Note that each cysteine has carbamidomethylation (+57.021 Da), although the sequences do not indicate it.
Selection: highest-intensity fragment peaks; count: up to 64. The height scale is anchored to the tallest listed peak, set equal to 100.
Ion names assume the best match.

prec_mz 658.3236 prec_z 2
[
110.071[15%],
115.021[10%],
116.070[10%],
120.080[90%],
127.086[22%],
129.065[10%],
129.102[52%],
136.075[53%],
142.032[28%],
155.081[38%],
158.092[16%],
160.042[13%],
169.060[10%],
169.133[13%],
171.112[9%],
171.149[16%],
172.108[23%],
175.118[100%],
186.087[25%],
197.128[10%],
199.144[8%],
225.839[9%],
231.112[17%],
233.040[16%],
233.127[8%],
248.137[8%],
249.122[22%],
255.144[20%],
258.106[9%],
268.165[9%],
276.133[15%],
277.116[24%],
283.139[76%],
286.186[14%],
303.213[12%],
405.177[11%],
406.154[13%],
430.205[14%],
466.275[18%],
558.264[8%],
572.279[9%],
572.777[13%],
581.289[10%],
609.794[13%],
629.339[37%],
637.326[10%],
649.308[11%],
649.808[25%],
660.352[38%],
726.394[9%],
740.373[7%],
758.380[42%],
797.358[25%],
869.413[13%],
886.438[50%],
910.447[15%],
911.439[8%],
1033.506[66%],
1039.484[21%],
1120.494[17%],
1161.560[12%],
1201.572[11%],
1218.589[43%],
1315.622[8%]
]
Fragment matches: 175.118 y1 +R | 303.213 y2 +K | 466.275 y3 +Y | 629.339 y4 +Y | 758.380 y5 +E | 886.438 y6 +Q | 1033.506 y7 +F | 1161.560 y8 +Q | 581.289 y8^2 | 1218.589 y9 +G | 609.794 y9^2 | 155.081 b2 +PG | 283.139 b3 +Q | 430.205 b4 +F | 558.264 b5 +Q | 158.092 y1-NH3 | 286.186 y2-NH3 | 740.373 y5-H2O | 869.413 y6-NH3 | 572.279 y8-H2O^2 | 572.777 y8-NH3^2 | 127.086 a2 | 255.144 a3 | 649.808 parent-NH3^2 | 186.087 int. GQ | 248.137 int. QF-CO | 258.106 int. QE | 276.133 int. QF | 405.177 int. FQE | 120.080 Imm-F | 136.075 Imm-Y
Candidate peptides:
1. PGQFQEYYKR (confidence 99%)
Calculated monoisotopic mass: 1314.6357 Da; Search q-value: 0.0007; Taxon: Homo sapiens; Observed mass: 1314.633 Da; Stretches of unproven order: none

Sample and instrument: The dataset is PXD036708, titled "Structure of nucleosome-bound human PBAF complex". In terms of species, the sample is from Homo sapiens. The sample: strain: Expi293F; material: purified recombinant PBAF complex bound to acetylated nucleosome; treatment: DSS cross-linking with ADP-BeF3. Proteins were cut into peptides with trypsin. Acquired on Q Exactive with HCD.